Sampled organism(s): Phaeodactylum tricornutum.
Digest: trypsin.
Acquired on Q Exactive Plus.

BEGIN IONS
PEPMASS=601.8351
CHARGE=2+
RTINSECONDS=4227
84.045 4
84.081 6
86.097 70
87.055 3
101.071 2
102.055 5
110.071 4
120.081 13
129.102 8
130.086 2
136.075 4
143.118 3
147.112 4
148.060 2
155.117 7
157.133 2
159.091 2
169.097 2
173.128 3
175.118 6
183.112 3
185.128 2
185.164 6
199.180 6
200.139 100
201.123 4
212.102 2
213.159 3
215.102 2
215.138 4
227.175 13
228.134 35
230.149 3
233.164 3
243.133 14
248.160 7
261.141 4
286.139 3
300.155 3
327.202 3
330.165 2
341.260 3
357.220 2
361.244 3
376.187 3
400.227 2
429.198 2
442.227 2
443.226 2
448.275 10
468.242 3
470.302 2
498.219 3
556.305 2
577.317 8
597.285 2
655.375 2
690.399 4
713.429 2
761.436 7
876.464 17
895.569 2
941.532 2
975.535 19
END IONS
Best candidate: (+57.02)-GLVDAIESLTK [moderate, 70%]
What each peak is: y1 (147.11), y2 (248.16), y3 (361.24), y4 (448.28), y5 (577.32), y6 (690.40), y7 (761.44), y8 (876.46), y9 (975.54), b2 (228.13), b3 (327.20), b4 (442.23), y1-H2O (129.10), y1-NH3 (130.09), y2-H2O (230.15), a1 (87.06), a2 (200.14), internal-AI-CO (157.13), internal-SL-CO (173.13), internal-SL-H2O (183.11), internal-AI (185.13), internal-LV-CO (185.16), internal-SL (201.12), internal-LV (213.16), internal-VD (215.10), internal-LT (215.14), internal-IE (243.13), internal-VDA (286.14), internal-DAI (300.16), internal-IES (330.17), internal-DAIE (429.20), immonium E-H2O (84.05), immonium K-NH3 (84.08), immonium L/I (86.10), immonium E (102.06)